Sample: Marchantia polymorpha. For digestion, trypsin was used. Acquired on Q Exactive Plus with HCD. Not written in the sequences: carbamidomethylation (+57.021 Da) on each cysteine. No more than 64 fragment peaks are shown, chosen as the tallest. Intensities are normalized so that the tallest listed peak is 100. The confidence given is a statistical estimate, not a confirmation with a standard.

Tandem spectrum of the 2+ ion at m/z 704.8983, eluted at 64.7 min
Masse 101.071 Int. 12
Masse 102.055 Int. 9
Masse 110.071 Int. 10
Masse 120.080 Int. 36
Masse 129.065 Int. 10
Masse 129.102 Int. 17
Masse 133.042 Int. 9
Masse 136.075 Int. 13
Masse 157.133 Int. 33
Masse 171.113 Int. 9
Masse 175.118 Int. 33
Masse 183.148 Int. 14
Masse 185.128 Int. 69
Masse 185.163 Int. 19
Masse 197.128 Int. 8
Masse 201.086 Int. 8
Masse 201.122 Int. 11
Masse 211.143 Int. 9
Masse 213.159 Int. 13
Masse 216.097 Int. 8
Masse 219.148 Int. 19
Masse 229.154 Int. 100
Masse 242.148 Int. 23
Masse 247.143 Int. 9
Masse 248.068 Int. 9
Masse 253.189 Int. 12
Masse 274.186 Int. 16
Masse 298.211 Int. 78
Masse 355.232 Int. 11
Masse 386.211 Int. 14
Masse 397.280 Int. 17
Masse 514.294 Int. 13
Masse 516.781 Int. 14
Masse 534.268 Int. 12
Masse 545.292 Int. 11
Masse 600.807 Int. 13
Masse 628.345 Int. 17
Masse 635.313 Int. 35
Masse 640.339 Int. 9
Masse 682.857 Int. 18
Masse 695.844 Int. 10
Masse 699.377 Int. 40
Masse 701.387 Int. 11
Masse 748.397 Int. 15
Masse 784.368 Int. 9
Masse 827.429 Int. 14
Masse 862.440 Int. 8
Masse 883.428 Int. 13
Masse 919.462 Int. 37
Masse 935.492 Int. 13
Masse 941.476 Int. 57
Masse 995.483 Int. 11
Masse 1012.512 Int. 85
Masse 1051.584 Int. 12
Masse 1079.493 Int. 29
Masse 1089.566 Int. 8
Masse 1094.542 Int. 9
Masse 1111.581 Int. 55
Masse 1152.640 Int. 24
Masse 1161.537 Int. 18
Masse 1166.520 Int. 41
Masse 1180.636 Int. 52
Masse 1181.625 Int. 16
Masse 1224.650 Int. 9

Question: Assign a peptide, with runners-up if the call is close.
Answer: ALIVANQANREPL
Posterior probability: 99%

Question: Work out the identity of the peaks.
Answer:
  229.154 y(2) +PL
  514.294 y(4) +RE
  699.377 y(6) +AN
  827.429 y(7) +Q
  941.476 y(8) +N
  1012.512 y(9) +A
  1111.581 y(10) +V
  185.128 b(2) +AL
  298.211 b(3) +I
  397.280 b(4) +V
  1180.636 b(11)
  211.143 y(2)-H2O
  995.483 y(9)-NH3
  157.133 a(2)
  1152.640 a(11)
  171.113 int. VA
  185.163 int. IV-CO
  213.159 int. IV
  101.071 immonium Q
  102.055 immonium E

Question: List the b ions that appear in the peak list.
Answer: b2, b3, b4 and b11.

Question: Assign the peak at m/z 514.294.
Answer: What appears at m/z 514.294 is y(4), namely the last 4 residues (REPL), charge 1+.

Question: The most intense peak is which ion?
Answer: The peak at m/z 229.154 belongs to y(2), i.e. the last 2 residues (PL), charge 1+.